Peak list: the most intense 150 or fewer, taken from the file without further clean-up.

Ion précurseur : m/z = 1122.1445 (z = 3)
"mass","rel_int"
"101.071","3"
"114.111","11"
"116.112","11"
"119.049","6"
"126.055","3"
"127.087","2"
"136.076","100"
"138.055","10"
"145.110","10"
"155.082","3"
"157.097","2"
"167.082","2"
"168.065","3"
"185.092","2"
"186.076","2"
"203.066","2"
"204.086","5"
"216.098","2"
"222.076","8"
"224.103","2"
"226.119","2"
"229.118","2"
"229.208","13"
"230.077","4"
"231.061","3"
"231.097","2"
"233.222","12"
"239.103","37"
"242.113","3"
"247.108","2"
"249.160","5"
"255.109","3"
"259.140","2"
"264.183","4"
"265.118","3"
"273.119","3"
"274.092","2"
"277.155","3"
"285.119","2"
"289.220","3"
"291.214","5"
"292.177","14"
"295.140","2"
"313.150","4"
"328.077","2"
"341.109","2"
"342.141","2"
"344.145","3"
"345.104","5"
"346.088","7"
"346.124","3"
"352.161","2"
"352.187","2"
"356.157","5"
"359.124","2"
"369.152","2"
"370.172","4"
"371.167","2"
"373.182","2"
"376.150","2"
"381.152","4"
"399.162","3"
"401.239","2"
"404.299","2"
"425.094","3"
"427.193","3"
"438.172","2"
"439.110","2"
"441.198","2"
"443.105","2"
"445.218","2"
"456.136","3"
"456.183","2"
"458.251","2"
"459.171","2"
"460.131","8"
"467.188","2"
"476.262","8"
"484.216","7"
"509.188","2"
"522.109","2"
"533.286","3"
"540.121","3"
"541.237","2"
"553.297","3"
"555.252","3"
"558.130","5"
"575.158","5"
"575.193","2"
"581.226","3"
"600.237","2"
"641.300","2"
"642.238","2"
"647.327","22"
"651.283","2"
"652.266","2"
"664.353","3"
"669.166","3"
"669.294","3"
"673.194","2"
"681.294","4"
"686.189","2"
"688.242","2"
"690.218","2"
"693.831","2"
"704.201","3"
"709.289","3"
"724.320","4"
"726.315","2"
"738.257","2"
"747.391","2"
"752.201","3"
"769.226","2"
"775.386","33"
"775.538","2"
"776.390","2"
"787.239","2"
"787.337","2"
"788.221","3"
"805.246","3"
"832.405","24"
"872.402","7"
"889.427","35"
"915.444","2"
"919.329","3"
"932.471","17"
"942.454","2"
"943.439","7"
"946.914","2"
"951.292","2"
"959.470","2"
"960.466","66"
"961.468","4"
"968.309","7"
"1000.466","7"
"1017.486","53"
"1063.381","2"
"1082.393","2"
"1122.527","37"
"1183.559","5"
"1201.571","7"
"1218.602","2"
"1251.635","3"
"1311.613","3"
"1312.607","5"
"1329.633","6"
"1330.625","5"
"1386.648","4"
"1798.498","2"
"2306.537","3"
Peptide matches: {"[iTRAQ4plex]-FPSGNQGGAGPSQGSGGGTGGSVYTEDNDDDLYG": "90%"}
Chemical formula: C136[13C]3H202N39[15N]O58 | Bond coverage: 14 of 33 | From protein: Transitional endoplasmic reticulum ATPase (Vcp, Q01853) | Residues: 773-806 | Organism: Mus musculus | Residues whose order the peaks leave open: P2-S3, P11-S12, S15-D31, Y33-G34
What each peak is:
136.076	immonium Y
960.466	b9
1017.486	b10
239.103	y2
889.427	b8
775.386	b6
832.405	b7
647.327	b5
932.471	a9
292.177	b1
116.112	reporter ion
114.111	reporter ion
145.110	whole tag
476.262	b3
460.131	int. DNDD
346.088	int. DDD
1201.571	b12
872.402	b8-NH3
943.439	b9-NH3
1000.466	b10-NH3
484.216	int. PSGNQ
1329.633	b13
345.104	int. DND
1330.625	b13 isotope
356.157	int. PSGN
249.160	int. LY-CO
1312.607	b13-NH3
1183.559	b12-H2O
313.150	int. PSQ
1386.648	b14
961.468	b9 isotope
230.077	int. DN
370.172	int. GPSQ
264.183	a1
101.071	immonium Q
533.286	b4
155.082	int. GP
242.113	int. PSG
231.061	int. DD
273.119	int. SQG
277.155	int. LY
344.145	int. DDL
255.109	int. SQG-H2O
265.118	int. YT
1311.613	b13-H2O
346.124	int. TED
157.097	int. PS-CO
167.082	int. PS-H2O
747.391	a6
127.087	int. GP-CO
231.097	int. TE
942.454	b9-H2O
224.103	int. PSG-H2O
247.108	int. YT-H2O
509.188	int. YTED
776.390	b6 isotope
229.118	int. DL
295.140	int. PSQ-H2O
541.237	int. PSGNQG
185.092	int. PS
216.098	int. SQ
459.171	int. DDDL
352.187	y3
458.251	b3-H2O
226.119	int. AGP
203.066	int. DD-CO

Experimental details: Sample source (organism): Mus musculus. Experimental condition: strain: 129S1 background; material: striatal synaptosomes; itraq channels: wild type and Igf2 enhancer knockout striatum pools. Peptides were produced with trypsin as the protease. Acquired on Q Exactive.